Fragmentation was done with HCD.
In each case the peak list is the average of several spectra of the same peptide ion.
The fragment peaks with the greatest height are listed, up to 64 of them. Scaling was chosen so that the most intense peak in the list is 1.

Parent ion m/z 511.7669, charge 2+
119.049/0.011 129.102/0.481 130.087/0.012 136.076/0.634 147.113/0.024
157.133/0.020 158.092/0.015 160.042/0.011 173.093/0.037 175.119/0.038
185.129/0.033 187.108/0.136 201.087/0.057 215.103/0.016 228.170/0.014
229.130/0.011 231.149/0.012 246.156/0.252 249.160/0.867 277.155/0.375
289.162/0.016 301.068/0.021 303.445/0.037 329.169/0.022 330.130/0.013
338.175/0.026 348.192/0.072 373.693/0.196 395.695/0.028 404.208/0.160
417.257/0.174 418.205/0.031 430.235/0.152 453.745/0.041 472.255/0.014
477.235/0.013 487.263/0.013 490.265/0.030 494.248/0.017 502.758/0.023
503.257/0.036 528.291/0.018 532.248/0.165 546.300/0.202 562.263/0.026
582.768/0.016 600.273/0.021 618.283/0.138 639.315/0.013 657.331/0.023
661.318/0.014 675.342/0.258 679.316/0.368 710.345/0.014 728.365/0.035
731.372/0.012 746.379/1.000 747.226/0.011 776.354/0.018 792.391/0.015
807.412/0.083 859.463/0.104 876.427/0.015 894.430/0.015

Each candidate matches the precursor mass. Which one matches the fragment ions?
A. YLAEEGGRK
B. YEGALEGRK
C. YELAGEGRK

Candidate A. b and y ions matched to peaks: 13 for A, 4 for B and 6 for C.

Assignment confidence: confident, 99%
Assigned peaks: y1-H2O (129.10); y1-NH3 (130.09); imm(Y) (136.08); y1 (147.11); int(LA-CO) (157.13); int(AE-CO) (173.09); int(LA) (185.13); int(AE) (201.09); a2 (249.16); b2 (277.16); y6-H2O²⁺ (329.17); int(AEE) (330.13); y6²⁺ (338.18); b3 (348.19); y7²⁺ (373.69); y4 (417.26); y8²⁺ (430.24); b4 (477.24); parent-H2O²⁺ (502.76); parent-NH3²⁺ (503.26); y5-H2O (528.29); y5 (546.30); y6-H2O (657.33); y6 (675.34); y7-H2O (728.37); y7 (746.38); y8 (859.46); b8 (876.43)